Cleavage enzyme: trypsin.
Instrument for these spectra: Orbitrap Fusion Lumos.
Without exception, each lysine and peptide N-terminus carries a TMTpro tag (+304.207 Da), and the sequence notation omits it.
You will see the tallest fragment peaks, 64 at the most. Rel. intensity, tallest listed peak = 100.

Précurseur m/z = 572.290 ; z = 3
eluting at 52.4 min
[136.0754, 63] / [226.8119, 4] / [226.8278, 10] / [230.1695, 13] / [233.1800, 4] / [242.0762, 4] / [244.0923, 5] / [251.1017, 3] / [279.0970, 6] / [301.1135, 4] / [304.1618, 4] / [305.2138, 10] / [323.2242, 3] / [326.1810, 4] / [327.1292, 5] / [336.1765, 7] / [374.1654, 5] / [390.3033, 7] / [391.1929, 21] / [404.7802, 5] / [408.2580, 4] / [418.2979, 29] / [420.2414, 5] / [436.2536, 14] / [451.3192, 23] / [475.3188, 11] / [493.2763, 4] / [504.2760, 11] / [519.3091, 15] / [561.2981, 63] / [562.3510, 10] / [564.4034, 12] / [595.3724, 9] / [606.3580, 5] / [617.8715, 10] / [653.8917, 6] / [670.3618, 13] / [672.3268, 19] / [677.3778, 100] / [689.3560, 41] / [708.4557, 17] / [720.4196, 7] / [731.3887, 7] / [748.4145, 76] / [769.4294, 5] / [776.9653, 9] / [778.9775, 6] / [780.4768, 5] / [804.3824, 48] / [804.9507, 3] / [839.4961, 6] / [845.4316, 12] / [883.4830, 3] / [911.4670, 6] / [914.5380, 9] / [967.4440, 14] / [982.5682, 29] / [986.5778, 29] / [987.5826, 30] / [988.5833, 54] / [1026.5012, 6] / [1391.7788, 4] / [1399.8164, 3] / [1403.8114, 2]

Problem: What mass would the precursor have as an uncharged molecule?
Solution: Take the m/z, subtract 1.00728, multiply what remains by 3, and you get 1713.848 Da.

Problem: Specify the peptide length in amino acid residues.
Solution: Residue count: 13.

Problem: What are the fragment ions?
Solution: 136.0754 immonium Y; 244.0923 internal-N[+0.9840]Q; 251.1017 internal-YN[+0.9840]-CO; 279.0970 internal-YN[+0.9840]; 301.1135 internal-N[+0.9840]QG; 304.1618 y2; 305.2138 intact tag; 336.1765 y6-H2O++; 374.1654 y3-NH3; 390.3033 a1; 391.1929 y3; 418.2979 b1; 475.3188 b2; 504.2760 y4; 561.2981 y5; 562.3510 b3; 672.3268 y6-NH3; 677.3778 b4; 689.3560 y6; 720.4196 a5; 748.4145 b5; 804.3824 y7; 967.4440 y8; 1026.5012 b7

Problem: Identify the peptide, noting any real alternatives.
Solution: {"IGSDAYN[+0.9840]QGLSER": "confident"}

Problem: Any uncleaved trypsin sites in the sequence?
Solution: Count: 0.

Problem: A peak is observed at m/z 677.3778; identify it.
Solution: The annotation at m/z 677.3778 is b4, which stands for the first 4 residues (IGSD), charge 1+.

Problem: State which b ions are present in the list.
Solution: b1, b2, b3, b4, b5 and b7.

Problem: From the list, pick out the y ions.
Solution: y2, y3, y4, y5, y6, y7 and y8.